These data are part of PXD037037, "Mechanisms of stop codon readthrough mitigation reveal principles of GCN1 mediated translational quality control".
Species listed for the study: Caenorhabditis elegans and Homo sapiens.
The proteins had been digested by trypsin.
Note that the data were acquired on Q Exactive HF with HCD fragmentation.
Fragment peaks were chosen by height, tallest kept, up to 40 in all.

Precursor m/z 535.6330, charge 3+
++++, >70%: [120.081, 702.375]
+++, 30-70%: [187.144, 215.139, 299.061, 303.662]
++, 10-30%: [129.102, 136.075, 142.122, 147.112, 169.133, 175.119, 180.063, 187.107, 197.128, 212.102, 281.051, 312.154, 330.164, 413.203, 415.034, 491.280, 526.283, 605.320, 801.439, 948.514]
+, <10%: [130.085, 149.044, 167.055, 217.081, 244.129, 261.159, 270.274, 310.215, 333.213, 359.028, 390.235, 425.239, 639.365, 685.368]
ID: LTLDTIFVPNTGK[Carboxymethyl]K
Est. probability: 75%
Precursor neutral mass: 1603.877 Da
Explained peaks: immonium F = 120.081, y1-H2O = 129.102, y1-NH3 = 130.085, y1 = 147.112, y3-NH3^2 = 187.107, a2 = 187.144, b2-H2O = 197.128, int PN = 212.102, b2 = 215.139, int DT = 217.081, int GK[Carboxymethyl] = 244.129, int IF = 261.159, b3-H2O = 310.215, int TLD-H2O = 312.154, int TLD = 330.164, y2 = 333.213, y3 = 390.235, b4-H2O = 425.239, y4 = 491.280, b5-H2O = 526.283, y5 = 605.320, b6-H2O = 639.365, y6 = 702.375, y7 = 801.439, y8 = 948.514